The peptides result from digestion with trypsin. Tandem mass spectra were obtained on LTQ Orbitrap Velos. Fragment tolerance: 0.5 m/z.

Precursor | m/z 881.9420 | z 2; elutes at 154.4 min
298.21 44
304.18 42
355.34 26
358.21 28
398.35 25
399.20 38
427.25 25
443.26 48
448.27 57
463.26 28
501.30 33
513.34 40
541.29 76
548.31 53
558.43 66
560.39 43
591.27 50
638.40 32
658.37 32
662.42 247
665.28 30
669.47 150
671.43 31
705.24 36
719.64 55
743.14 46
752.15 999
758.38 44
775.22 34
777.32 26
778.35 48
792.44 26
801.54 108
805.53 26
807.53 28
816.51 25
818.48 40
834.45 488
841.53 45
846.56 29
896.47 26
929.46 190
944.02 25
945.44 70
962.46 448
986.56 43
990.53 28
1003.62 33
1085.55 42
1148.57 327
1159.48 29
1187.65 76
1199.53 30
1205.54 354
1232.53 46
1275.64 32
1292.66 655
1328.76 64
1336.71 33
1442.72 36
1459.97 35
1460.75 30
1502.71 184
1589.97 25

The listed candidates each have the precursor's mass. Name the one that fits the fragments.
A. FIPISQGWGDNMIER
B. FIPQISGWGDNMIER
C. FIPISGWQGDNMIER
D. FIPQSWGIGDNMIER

The peptide is FIPISGWQGDNMIER (C).

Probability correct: 99%
What each peak is:
mz,ion
304.18,y2
548.31,y4
662.42,y5
777.32,y6
834.45,y7
962.46,y8
1148.57,y9
1205.54,y10
1292.66,y11
1502.71,y13
752.15,y13(2+)
358.21,b3
558.43,b5
801.54,b7
929.46,b8
986.56,b9
399.20,y3-H2O
816.51,y7-H2O
945.44,y8-NH3
1275.64,y11-NH3
1328.76,b12-H2O
1442.72,b13-NH3
443.26,a4